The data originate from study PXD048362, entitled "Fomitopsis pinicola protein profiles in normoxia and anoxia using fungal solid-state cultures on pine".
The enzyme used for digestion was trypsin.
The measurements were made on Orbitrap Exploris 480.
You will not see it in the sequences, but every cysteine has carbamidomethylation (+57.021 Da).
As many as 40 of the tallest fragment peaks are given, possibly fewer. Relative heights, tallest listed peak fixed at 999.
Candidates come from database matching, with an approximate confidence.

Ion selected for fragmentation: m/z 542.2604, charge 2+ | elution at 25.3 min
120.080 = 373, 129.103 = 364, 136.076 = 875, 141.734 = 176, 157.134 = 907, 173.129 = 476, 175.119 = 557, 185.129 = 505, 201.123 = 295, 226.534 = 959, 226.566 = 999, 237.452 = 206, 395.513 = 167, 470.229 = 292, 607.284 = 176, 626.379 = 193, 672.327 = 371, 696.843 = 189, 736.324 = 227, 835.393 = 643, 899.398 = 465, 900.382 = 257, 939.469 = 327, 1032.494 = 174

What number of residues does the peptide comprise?
The peptide has 9 residues.

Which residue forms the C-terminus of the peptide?
Arginine, i.e. R.

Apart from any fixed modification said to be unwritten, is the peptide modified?
Yes. Modification list: oxidation on M6.

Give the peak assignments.
136.08 is immonium Y | 157.13 is a2 | 175.12 is y1 | 185.13 is b2 | 607.28 is y5 | 736.32 is y6 | 835.39 is y7-CH4SO | 899.40 is y7

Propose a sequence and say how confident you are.
ALYEEM[Oxidation]GVR
Est. probability: 99%
Could also be: -

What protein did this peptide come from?
(2E,6E)-farnesyl diphosphate synthase (FOMPIDRAFT_1015216, S8FWU0, Fomitopsis schrenkii), residues 306 to 314.

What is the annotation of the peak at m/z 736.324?
The peak at m/z 736.324 belongs to y6, i.e. the last 6 residues (EEMGVR), charge 1+.

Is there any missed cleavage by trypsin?
The peptide contains none.